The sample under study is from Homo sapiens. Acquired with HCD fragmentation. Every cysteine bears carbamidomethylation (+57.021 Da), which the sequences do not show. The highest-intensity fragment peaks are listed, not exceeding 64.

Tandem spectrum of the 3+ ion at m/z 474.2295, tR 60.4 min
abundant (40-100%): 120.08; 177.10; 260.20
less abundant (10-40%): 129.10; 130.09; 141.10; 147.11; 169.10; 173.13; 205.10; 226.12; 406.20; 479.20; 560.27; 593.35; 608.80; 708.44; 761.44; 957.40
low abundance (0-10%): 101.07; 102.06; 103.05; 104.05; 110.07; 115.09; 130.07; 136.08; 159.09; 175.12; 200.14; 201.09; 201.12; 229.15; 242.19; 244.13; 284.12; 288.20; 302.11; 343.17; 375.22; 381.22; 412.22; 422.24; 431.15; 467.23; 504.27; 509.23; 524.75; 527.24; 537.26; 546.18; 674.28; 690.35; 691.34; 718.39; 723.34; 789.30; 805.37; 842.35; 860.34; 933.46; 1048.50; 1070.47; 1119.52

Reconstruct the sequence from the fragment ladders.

The neutral mass of the precursor (m/z 474.2295, 3+) is 1419.667 Da.

y-ion ladder, read starting at the C-terminus, from H2O plus a proton (19.018):
y1 147.11: +128.09 = K
y2 260.20: +113.09 = L/I
y3 375.22: +115.02 = D
y4 504.27: +129.05 = E
y5 690.35: +186.08 = W
y6 805.37: +115.02 = D
y7 933.46: +128.09 = K
y8 1048.50: +115.04 = D
Step from the last y ion to MH+: 372.17 = a mass that would fit W + W

These singly charged ions give only part of the sequence: <gap 372.17>DKDWEDLK. Leu and Ile weigh the same, so both are written L.

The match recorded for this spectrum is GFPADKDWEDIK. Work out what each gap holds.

The gap of 372.17 is GFPA, calculated 372.180.
Total: 1419.667 Da calculated, 1419.667 Da from the precursor.

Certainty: almost certain, 99%
Assigned peaks: 102.06: E immonium | 120.08: F immonium | 129.10: y1-H2O | 130.09: y1-NH3 | 141.10: internal-PA-CO | 147.11: y1 | 159.09: W immonium | 169.10: internal-PA | 177.10: a2 | 205.10: b2 | 242.19: y2-H2O | 244.13: internal-DK | 260.20: y2 | 284.12: internal-PAD | 302.11: internal-DW | 375.22: y3 | 406.20: y10+++ | 412.22: internal-PADK | 431.15: internal-DWE | 467.23: y7++ | 504.27: y4 | 524.75: y8++ | 546.18: internal-DWED | 560.27: y9++ | 608.80: y10++ | 690.35: y5 | 805.37: y6 | 933.46: y7 | 1048.50: y8